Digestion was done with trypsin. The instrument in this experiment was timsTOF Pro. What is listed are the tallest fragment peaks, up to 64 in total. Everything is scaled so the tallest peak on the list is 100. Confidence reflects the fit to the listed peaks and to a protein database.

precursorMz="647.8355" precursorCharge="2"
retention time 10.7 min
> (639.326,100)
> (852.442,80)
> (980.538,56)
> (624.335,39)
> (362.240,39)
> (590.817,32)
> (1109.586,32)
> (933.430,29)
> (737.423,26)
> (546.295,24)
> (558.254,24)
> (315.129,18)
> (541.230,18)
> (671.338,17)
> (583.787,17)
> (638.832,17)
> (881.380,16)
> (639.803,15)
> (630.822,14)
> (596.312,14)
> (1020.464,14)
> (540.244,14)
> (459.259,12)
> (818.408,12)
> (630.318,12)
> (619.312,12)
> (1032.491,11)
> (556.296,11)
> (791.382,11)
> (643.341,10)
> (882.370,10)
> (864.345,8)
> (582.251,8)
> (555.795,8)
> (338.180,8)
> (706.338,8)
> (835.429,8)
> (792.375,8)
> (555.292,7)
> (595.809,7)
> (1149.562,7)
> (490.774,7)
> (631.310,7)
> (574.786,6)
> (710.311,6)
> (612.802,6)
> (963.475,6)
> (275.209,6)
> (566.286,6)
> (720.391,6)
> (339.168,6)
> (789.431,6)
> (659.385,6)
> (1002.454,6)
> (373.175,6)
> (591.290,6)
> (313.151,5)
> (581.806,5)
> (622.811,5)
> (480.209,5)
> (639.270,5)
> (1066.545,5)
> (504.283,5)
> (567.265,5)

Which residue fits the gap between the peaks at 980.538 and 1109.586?
The two peaks differ by 129.048; this matches glutamate (E), residue mass 129.043.

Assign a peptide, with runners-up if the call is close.
#1 NAEKDIFDSKK	99%

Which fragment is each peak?
275.209 y2, 362.240 y3, 624.335 y5, 737.423 y6, 852.442 y7, 980.538 y8, 490.774 y8^2+, 1109.586 y9, 555.292 y9^2+, 590.817 y10^2+, 315.129 b3, 558.254 b5, 671.338 b6, 818.408 b7, 933.430 b8, 1020.464 b9, 574.786 b10^2+, 459.259 y4-H2O, 720.391 y6-NH3, 835.429 y7-NH3, 546.295 y9-H2O^2+, 581.806 y10-H2O^2+, 540.244 b5-H2O, 541.230 b5-NH3, 1002.454 b9-H2O, 643.341 a6, 638.832 prec-H2O^2+, 639.326 prec-NH3^2+, 373.175 internal EKD, 504.283 internal KDIF, 555.795 y9^2+ isotope, 556.296 y9^2+ 2nd isotope